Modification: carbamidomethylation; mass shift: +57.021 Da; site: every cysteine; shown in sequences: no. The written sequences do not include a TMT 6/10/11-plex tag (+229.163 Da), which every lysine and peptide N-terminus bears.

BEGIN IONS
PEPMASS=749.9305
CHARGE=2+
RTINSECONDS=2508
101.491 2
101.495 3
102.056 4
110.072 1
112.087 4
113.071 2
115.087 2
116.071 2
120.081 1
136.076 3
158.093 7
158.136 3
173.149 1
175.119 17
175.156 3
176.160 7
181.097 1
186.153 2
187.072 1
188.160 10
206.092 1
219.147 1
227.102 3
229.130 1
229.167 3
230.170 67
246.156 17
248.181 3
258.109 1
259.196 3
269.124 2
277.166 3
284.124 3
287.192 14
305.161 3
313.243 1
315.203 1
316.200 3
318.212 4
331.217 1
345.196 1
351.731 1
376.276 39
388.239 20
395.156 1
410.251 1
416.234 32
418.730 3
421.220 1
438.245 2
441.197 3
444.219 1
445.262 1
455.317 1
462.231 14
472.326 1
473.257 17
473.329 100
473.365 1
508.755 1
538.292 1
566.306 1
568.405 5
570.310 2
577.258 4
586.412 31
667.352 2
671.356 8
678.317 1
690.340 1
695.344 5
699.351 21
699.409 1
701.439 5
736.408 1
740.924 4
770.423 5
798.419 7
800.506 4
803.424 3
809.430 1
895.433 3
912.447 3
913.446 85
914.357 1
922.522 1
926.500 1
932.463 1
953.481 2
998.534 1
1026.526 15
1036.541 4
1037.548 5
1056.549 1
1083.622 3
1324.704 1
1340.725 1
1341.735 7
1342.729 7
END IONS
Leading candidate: GEGPEVDIPK
How sure: firm, 99%
Close rivals: none close
Species: Mus musculus | Precursor neutral mass: 1497.846 Da
Identified fragments: 102.056 E immonium, 187.072 int(EG), 227.102 int(PE), 230.170 cleaved tag, 259.196 a(1), 284.124 int(EGP), 287.192 b(1), 376.276 y(1), 388.239 a(2), 416.234 b(2), 441.197 int(PEVD), 445.262 a(3), 455.317 y(2)-H2O, 473.257 b(3), 473.329 y(2), 568.405 y(3)-H2O, 570.310 b(4), 586.412 y(3), 671.356 a(5), 699.351 b(5), 701.439 y(4), 740.924 p-H2O^2+, 770.423 a(6), 798.419 b(6), 800.506 y(5), 895.433 b(7)-H2O, 913.446 b(7), 998.534 a(8), 1026.526 b(8), 1083.622 y(8)

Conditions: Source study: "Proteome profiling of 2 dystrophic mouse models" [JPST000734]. Derived from Mus musculus. Experimental condition: strain: C57BL/6 background; material: tibialis anterior muscle; health: mixed: healthy and Duchenne muscular dystrophy models; time: 16 weeks of age; multiplexed genotypes: wild type, mdx, mdx52 (3 mice each); fraction: IEF fraction 25. Enzyme used for proteolysis: trypsin. Recorded with HCD fragmentation (instrument: Q Exactive).